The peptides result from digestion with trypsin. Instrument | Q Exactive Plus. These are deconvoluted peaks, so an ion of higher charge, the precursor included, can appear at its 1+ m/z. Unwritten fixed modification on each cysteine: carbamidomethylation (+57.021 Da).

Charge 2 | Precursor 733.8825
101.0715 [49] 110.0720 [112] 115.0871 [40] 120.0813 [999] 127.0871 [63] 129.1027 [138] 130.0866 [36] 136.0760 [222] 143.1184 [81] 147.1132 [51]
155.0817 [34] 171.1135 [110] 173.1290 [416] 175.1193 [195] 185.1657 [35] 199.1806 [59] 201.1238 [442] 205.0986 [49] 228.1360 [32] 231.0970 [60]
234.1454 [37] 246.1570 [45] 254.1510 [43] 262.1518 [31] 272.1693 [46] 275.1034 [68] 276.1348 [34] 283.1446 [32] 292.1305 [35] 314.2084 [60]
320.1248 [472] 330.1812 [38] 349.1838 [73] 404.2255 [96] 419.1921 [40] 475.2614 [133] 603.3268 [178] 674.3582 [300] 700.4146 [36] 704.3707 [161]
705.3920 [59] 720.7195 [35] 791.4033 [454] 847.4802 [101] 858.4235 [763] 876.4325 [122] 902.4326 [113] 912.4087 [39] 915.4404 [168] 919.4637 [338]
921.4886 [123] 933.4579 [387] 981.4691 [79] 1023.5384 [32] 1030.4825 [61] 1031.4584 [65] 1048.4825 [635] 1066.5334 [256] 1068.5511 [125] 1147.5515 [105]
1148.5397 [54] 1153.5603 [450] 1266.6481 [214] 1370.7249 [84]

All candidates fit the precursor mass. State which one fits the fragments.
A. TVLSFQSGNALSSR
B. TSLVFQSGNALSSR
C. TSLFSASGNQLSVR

TVLSFQSGNALSSR (A). The number of matched b and y ions is 11 for A, 7 for B and 1 for C.

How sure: 99%
Identified fragments:
101.0715  imm(Q)
120.0813  imm(F)
173.1290  a2
175.1193  y1
201.1238  b2
262.1518  y2
276.1348  internal FQ
314.2084  b3
349.1838  y3
674.3582  y13-18^2
704.3707  y7
791.4033  y8
902.4326  y9-17
919.4637  y9
1066.5334  y10
1153.5603  y11
1266.6481  y12